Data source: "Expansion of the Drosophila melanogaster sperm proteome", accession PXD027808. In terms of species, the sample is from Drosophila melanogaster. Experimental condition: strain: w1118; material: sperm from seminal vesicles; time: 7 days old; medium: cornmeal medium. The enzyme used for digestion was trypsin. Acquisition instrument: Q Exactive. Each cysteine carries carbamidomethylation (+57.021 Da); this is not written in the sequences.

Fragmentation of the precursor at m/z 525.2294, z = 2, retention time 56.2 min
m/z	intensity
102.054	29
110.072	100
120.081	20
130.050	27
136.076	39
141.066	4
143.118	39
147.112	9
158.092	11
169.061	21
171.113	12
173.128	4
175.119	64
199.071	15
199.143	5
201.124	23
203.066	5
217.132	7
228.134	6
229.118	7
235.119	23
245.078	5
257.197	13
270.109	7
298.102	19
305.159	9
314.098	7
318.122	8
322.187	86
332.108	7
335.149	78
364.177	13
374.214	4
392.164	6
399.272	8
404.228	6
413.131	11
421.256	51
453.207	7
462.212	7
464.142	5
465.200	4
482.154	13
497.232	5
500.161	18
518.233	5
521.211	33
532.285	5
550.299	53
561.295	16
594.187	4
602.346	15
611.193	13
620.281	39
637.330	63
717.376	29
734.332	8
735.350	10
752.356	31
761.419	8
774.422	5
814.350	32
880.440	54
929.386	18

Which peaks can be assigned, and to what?
322.187 [y2], 175.119 [y1], 637.330 [y5], 550.299 [y4], 421.256 [y3], 752.356 [y6], 102.054 [immonium E], 169.061 [b2], 120.081 [immonium F], 298.102 [b3], 500.161 [b5], 482.154 [b5-H2O], 611.193 [b6-H2O], 158.092 [y1-NH3], 413.131 [b4], 305.159 [y2-NH3], 314.098 [internal EDS-H2O], 332.108 [internal EDS], 270.109 [a3], 404.228 [y3-NH3], 532.285 [y4-H2O], 141.066 [a2]

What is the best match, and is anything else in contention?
{"[Gln->pyro-Glu]-QGEDSEVFR": "confident, 99%"}